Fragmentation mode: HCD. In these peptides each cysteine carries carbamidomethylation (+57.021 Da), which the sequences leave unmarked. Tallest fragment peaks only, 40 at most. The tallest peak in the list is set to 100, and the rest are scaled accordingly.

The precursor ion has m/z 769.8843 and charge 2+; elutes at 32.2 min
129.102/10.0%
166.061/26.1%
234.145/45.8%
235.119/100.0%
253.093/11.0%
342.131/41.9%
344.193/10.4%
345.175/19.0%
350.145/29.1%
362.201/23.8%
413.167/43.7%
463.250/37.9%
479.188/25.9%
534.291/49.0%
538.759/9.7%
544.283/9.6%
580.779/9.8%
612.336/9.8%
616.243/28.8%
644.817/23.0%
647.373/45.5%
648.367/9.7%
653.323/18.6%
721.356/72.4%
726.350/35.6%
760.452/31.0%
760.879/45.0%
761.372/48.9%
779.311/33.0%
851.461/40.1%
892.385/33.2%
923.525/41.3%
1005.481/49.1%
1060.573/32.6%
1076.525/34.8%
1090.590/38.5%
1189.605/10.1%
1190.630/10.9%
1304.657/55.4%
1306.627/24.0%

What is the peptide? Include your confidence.
1. PHDEHYLLATQSK: 99%

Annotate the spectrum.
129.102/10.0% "y1-H2O"
166.061/26.1% "?"
234.145/45.8% "y2"
235.119/100.0% "b2"
253.093/11.0% "internal HD"
342.131/41.9% "?"
344.193/10.4% "y3-H2O"
345.175/19.0% "y3-NH3"
350.145/29.1% "b3"
362.201/23.8% "y3"
413.167/43.7% "?"
463.250/37.9% "y4"
479.188/25.9% "b4"
534.291/49.0% "y5"
538.759/9.7% "b9²⁺"
544.283/9.6% "?"
580.779/9.8% "?"
612.336/9.8% "?"
616.243/28.8% "b5"
644.817/23.0% "?"
647.373/45.5% "y6"
648.367/9.7% "?"
653.323/18.6% "b11²⁺"
721.356/72.4% "y12²⁺"
726.350/35.6% "?"
760.452/31.0% "y7"
760.879/45.0% "parent-H2O²⁺"
761.372/48.9% "parent-NH3²⁺"
779.311/33.0% "b6"
851.461/40.1% "?"
892.385/33.2% "b7"
923.525/41.3% "y8"
1005.481/49.1% "b8"
1060.573/32.6% "y9"
1076.525/34.8% "b9"
1090.590/38.5% "?"
1189.605/10.1% "y10"
1190.630/10.9% "?"
1304.657/55.4% "y11"
1306.627/24.0% "?"

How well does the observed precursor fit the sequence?
m/z (calc) = 769.8835; error = +1.0 ppm.

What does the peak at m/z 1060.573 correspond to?
Peak at m/z 1060.573, assigned y9: the last 9 residues (HYLLATQSK), charge 1+.